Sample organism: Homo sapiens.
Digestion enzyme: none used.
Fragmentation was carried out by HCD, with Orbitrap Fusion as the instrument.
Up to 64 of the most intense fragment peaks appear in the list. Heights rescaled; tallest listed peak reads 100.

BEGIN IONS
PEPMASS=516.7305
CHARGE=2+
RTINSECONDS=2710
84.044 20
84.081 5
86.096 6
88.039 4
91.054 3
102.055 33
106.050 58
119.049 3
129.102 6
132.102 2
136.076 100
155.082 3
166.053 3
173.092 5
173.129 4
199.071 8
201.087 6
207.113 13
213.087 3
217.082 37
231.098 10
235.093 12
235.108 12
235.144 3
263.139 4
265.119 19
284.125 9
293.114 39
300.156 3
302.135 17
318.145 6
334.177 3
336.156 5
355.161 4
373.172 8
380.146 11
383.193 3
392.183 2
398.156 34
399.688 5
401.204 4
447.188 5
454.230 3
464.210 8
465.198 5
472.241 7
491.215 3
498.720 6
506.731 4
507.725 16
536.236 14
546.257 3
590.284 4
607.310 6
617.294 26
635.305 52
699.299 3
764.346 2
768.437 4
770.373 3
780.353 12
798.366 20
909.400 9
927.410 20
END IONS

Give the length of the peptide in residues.
Its length is 9 residues.

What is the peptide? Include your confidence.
{"YATEAVYES": "firm, 99%"}

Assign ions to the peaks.
84.044 → imm(E-H2O)
88.039 → y1-H2O
102.055 → imm(E)
106.050 → y1
136.076 → imm(Y)
155.082 → internal AT-H2O
173.092 → internal AT
201.087 → internal EA
207.113 → a2
213.087 → internal TE-H2O
217.082 → y2-H2O
231.098 → internal TE
235.093 → y2
235.108 → b2
235.144 → internal VY-CO
263.139 → internal VY
265.119 → internal YE-CO
284.125 → internal ATE-H2O
293.114 → internal YE
300.156 → internal EAV
302.135 → internal ATE
318.145 → b3-H2O
334.177 → internal AVY
336.156 → b3
373.172 → internal ATEA
380.146 → y3-H2O
392.183 → internal VYE
398.156 → y3
401.204 → internal TEAV
447.188 → b4-H2O
465.198 → b4
507.725 → prec-H2O++
536.236 → b5
607.310 → a6
617.294 → b6-H2O
635.305 → b6
770.373 → a7
780.353 → b7-H2O
798.366 → b7
909.400 → b8-H2O
927.410 → b8